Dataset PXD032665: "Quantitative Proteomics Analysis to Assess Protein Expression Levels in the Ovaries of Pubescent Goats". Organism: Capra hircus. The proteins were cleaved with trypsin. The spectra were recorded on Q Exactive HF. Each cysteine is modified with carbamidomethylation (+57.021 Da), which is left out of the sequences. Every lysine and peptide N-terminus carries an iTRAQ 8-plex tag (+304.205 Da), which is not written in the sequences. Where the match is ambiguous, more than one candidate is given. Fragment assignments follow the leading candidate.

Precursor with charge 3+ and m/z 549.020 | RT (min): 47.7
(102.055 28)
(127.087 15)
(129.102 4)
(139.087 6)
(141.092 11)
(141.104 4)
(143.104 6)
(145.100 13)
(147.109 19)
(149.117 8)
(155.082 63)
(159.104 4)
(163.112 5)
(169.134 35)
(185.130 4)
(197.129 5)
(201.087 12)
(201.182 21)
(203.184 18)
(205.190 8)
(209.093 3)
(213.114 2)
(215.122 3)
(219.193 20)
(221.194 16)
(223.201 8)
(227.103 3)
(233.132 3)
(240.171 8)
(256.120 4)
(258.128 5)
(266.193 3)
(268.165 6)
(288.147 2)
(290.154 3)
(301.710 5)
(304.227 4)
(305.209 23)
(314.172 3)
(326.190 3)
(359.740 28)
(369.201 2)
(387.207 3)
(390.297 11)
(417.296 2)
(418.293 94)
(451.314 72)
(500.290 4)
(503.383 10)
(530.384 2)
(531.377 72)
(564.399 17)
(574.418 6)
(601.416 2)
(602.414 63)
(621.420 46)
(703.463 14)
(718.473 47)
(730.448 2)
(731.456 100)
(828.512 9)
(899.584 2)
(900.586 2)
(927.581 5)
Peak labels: y1+ +K at 451.314 | y2+ +I at 564.399 | y3+ +G at 621.420 | y4+ +P at 718.473 | y4++ at 359.740 | b1+ +L at 418.293 | b2+ +L at 531.377 | b3+ +A at 602.414 | b4+ +E at 731.456 | b5+ +P at 828.512 | b6+ +V at 927.581 | a1+ at 390.297 | a2+ at 503.383 | a3+ at 574.418 | a4+ at 703.463 | a6+ at 899.584 | internal PG-CO at 127.087 | internal PG at 155.082 | internal PV-CO at 169.134 | internal PV at 197.129 | internal AE at 201.087 | internal EP-H2O at 209.093 | internal EP at 227.103 | internal PGI at 268.165 | internal LAE at 314.172 | immonium E at 102.055 | cleaved tag at 305.209 | a6+ isotope at 900.586
Proposed peptide: LLAEPVPGIK, probability 0.99
PTMs: only the fixed ones
Formula: C63[13C]14H133N17[15N]2O19
Intensity explained: 77%
Cleavages seen: 9 of 9
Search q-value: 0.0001
Observed mass: 1644.038 Da